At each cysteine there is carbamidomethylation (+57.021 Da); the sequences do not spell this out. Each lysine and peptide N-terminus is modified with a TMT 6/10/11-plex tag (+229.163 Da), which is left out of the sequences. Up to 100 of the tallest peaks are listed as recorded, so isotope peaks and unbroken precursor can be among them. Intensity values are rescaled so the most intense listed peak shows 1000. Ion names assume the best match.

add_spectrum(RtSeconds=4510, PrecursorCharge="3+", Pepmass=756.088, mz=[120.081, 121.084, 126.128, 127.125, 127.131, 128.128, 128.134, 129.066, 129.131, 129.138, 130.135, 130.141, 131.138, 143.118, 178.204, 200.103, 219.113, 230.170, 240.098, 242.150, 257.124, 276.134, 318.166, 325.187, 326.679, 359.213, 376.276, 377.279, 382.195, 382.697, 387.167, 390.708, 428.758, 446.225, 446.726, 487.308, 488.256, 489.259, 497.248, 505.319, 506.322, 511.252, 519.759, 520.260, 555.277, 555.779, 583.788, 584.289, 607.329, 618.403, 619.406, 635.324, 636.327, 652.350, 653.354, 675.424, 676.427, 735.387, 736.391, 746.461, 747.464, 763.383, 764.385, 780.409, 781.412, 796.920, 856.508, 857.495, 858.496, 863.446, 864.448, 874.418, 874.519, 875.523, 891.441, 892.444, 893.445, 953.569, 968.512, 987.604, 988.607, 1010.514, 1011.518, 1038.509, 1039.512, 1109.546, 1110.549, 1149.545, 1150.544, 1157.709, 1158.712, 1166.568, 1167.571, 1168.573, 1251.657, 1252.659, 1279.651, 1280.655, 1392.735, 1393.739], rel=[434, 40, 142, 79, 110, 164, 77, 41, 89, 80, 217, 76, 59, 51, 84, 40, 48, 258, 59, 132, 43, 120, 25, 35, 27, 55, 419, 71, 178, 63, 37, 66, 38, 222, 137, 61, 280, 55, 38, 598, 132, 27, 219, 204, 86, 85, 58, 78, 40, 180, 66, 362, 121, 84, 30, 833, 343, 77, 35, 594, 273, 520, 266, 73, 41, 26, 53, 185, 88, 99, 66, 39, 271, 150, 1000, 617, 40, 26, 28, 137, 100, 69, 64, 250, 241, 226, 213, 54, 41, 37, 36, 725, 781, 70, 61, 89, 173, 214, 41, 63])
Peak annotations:
891.441: b5
675.424: y4
1167.571: b8 isotope
1166.568: b8
892.444: b5 isotope
505.319: y2
746.461: y5
763.383: b4
120.081: imm. F
376.276: y1
635.324: b3
676.427: y4 isotope
488.256: b2
747.464: y5 isotope
874.519: y6
764.385: b4 isotope
230.170: cleaved tag
1038.509: b6
1039.512: b6 isotope
1109.546: b7
130.135: reporter ion
1280.655: b9 isotope
1110.549: b7 isotope
857.495: y6-NH3
618.403: y3
1279.651: b9
128.128: reporter ion
875.523: y6 isotope
126.128: reporter ion
987.604: y7
242.150: internal LQ
506.322: y2 isotope
636.327: b3 isotope
276.134: internal FQ
127.131: reporter ion
988.607: y7 isotope
863.446: a5
129.131: reporter ion
1252.659: a9 isotope
858.496: y6-NH3 isotope
129.138: reporter ion
127.125: reporter ion
128.134: reporter ion
735.387: a4
130.141: reporter ion
377.279: y1 isotope
1168.573: b8 2nd isotope
1010.514: a6
864.448: a5 isotope
619.406: y3 isotope
1011.518: a6 isotope
1393.739: b10 isotope
1251.657: a9
487.308: y2-H2O
131.138: reporter ion
359.213: b1
489.259: b2 isotope
1149.545: b8-NH3
856.508: y6-H2O
219.113: internal FA
257.124: internal QQ
129.066: internal AG
1392.735: b10
1150.544: b8-NH3 isotope
200.103: internal QA
121.084: imm. F isotope
607.329: a3
893.445: b5 2nd isotope
874.418: b5-NH3
428.758: y6-H2O^2
1157.709: y9
1158.712: y9 isotope
736.391: a4 isotope
Ranking:
* EEFQQFAGLLQAGIEK | very high, 99%
Theoretical neutral mass: 2265.2411 Da
Share of listed intensity explained: 87%
Bond coverage: 15 of 15
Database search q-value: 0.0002
Protein: Quinone oxidoreductase (Cryz, P47199)
Protein positions: 279-294
Neutral mass: 2265.242 Da
Residues whose order the peaks leave open: none

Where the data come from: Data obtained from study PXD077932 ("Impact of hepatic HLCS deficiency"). Sample species: Mus musculus. Experimental condition: run type: fraction series; material: liver; genotype: Hlcs floxed; time: 24 h fasted; tmt mix: eGFP-injected control and iCre-injected Hlcs liver knockout; fraction: 10. Proteins were proteolysed with trypsin. Spectra from Orbitrap Fusion Lumos, fragmentation method HCD.